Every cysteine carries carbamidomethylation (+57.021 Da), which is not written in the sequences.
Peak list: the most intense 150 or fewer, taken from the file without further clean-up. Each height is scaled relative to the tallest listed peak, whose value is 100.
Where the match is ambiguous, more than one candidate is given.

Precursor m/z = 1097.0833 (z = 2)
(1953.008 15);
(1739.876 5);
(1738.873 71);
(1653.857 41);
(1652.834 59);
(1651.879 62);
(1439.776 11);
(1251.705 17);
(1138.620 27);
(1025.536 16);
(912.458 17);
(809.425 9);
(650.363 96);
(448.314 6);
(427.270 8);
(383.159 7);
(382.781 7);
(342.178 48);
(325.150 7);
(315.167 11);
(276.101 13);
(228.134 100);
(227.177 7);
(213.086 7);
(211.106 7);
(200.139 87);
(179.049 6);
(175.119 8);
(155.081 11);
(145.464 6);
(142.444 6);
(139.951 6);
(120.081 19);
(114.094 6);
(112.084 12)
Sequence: NINISPDTSIIIFDGAAYLR (confident, 99%)
Modifications: none | Formula: C99H157N25O31 | Calculated monoisotopic mass: 2192.1477 Da | Precursor mass error: +2.0 ppm | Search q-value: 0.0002 | Order taken from the database: N1-I2, P6-D7, T8-S9, F13-D14, G15-L19
Assigned peaks: 120.081 [imm. F], 175.119 [y1], 200.139 [a2], 211.106 [b2-NH3], 213.086 [internal PD], 227.177 [internal II], 228.134 [b2], 315.167 [internal NIS], 325.150 [b3-NH3], 342.178 [b3], 650.363 [y6], 912.458 [y8], 1025.536 [y9], 1138.620 [y10], 1251.705 [y11], 1439.776 [y13], 1651.879 [y15], 1653.857 [b16-H2O], 1738.873 [y16], 1739.876 [y16 iso1]

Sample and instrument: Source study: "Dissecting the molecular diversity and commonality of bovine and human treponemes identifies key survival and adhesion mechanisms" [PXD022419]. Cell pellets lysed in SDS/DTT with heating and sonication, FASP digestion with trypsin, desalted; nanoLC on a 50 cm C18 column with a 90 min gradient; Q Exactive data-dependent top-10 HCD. The sample: organism: Treponema pedis; material: cell pellet. enzyme=trypsin. Note that the instrument was Q Exactive.